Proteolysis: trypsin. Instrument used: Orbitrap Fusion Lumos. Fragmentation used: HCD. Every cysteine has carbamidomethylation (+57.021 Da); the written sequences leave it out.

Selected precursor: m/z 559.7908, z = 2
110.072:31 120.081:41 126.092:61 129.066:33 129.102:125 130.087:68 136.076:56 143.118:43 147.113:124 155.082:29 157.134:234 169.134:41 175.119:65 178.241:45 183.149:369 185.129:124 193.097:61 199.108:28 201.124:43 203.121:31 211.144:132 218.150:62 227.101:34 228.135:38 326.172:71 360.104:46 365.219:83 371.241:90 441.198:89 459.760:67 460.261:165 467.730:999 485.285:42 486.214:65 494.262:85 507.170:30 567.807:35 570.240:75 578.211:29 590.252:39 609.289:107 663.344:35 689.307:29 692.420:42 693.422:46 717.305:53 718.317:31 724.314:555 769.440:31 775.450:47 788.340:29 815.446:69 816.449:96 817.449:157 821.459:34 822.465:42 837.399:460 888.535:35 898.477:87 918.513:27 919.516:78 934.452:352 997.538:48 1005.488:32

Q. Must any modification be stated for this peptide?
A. No reportable modification.

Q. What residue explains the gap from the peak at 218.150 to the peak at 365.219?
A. A residue mass of 147.068, that of phenylalanine (F), matches the observed gap of 147.069.

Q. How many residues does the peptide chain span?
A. Length: 10 residues.

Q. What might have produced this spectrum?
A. LAPLDDEFAK (confidence 0.99)

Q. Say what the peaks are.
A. y1 = 147.11, y2 = 218.15, y3 = 365.22, y4 = 494.26, y5 = 609.29, y6 = 724.31, y7 = 837.40, y8 = 934.45, y8(2+) = 467.73, y9 = 1005.49, b2 = 185.13, y1-18 = 129.10, y1-17 = 130.09, y2-17 = 201.12, a2 = 157.13, int(PL-28) = 183.15, int(PL) = 211.14, int(PLD) = 326.17, int(DDE) = 360.10, int(PLDD) = 441.20, int(DDEF) = 507.17, int(PLDDE) = 570.24, int(PLDDEF) = 717.31, imm(F) = 120.08

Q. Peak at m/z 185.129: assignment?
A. The annotation at m/z 185.129 is b2, which stands for the first 2 residues (LA), charge 1+.